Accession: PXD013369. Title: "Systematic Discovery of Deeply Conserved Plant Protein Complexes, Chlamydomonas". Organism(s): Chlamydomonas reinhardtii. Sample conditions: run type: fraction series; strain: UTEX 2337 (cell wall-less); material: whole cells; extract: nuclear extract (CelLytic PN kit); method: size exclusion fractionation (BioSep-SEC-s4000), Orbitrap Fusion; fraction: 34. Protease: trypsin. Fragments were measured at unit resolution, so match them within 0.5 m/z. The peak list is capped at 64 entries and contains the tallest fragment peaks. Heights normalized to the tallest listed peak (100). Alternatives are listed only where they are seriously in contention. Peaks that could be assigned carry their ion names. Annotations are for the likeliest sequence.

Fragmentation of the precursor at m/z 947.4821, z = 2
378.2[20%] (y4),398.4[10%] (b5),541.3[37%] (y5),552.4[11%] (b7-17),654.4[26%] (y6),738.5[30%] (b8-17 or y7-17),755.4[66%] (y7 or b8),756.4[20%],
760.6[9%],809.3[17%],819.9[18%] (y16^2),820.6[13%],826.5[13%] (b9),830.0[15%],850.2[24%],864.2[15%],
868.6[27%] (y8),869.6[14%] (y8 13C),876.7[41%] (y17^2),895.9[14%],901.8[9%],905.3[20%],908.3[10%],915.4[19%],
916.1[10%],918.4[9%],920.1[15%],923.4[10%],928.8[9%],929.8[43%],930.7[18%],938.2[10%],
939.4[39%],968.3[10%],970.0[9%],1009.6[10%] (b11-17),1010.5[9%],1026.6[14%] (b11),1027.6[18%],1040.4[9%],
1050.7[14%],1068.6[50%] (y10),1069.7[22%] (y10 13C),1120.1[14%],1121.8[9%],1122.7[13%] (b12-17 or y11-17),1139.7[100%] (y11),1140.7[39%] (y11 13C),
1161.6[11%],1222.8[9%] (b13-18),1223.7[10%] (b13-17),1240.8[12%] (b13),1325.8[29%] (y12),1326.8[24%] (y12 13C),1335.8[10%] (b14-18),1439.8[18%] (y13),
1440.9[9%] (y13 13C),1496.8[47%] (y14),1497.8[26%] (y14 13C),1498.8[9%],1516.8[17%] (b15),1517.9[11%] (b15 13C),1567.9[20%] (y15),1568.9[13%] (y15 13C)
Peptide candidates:
#1 AALAAGNWAEALTLYSSGK (prob. 99%)
Error: -7.2 ppm; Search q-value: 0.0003; Precursor neutral mass: 1892.950 Da; Order taken from the database: E10-A11, L12-T13, S16-K19